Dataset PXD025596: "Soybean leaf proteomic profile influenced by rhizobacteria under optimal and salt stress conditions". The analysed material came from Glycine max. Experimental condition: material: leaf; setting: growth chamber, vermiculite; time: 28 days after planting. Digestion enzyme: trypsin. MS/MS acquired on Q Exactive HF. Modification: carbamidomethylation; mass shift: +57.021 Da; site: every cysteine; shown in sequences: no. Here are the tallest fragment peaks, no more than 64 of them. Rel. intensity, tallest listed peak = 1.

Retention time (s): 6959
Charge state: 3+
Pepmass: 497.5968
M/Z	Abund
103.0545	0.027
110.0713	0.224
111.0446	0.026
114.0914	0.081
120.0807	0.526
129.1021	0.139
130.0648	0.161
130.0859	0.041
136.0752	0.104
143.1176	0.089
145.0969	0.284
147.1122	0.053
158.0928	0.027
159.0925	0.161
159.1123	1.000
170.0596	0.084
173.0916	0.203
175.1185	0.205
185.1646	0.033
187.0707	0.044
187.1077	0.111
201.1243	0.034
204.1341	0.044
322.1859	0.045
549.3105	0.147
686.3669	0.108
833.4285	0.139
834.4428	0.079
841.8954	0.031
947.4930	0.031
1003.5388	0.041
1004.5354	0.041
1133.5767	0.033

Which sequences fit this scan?
SVTAEGIFHNIFR
Confidence: confident

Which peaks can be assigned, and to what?
110.0713 immonium H; 120.0807 immonium F; 145.0969 TA-CO internal; 158.0928 y1-NH3; 159.1123 a2; 173.0916 TA internal; 175.1185 y1; 187.0707 EG internal; 187.1077 b2; 322.1859 y2; 549.3105 y4; 686.3669 y5; 833.4285 y6; 1003.5388 y8; 1004.5354 y8 13C

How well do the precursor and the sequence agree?
Computed m/z 497.5965, giving +0.5 ppm error.